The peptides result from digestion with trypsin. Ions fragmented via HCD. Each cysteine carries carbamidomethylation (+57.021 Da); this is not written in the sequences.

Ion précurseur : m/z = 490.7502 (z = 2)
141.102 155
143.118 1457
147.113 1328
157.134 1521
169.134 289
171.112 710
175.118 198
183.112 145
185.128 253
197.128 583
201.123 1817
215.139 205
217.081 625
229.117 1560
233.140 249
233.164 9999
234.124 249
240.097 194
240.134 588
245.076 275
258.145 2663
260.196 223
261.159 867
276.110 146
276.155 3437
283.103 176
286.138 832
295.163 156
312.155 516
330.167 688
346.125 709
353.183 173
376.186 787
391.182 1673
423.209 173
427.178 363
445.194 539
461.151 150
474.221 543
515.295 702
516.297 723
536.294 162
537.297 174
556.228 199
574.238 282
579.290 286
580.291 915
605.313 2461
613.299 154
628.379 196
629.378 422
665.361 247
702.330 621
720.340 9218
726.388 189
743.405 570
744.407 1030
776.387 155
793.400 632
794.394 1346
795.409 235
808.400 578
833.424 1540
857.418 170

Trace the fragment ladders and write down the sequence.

The precursor ion (m/z 490.7502, charge 2+) has a neutral mass of 979.486 Da.

From the C-terminus, the y series, with water plus one proton (19.018) as its origin:
y1 147.113: +128.095 = K
y2 276.155: +129.042 = E
y3 391.182: +115.027 = D
y5 605.313: +214.131 = maybe L/I + T; order not shown
y6 720.340: +115.027 = D
y7 833.424: +113.084 = L/I
The whole peptide (MH+) lies 147.07 above the last y ion, matching F

b ladder, starting at 1.007 for a proton, read from the N-terminus:
b2 261.159: +260.152 = maybe F + L/I; order not shown
b3 376.186: +115.027 = D

These steps get as far as FLD[214.131]DEK, leaving the gaps open. L is written for L/I.

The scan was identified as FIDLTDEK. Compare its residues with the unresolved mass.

LT accounts for the 214.131 gap (calc. 214.132).
Calculated mass 979.486 Da; observed 979.486 Da.

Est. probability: 0.99
Marked peaks:
147.11 → y1
276.16 → y2
391.18 → y3
605.31 → y5
720.34 → y6
833.42 → y7
261.16 → b2
376.19 → b3
258.15 → y2-18
474.22 → y4-18
702.33 → y6-18
233.16 → a2
197.13 → int(LT-18)
201.12 → int(ID-28)
215.14 → int(LT)
217.08 → int(TD)
229.12 → int(ID)
245.08 → int(DE)
312.16 → int(DLT-18)
330.17 → int(DLT)
346.13 → int(TDE)
445.19 → int(DLTD)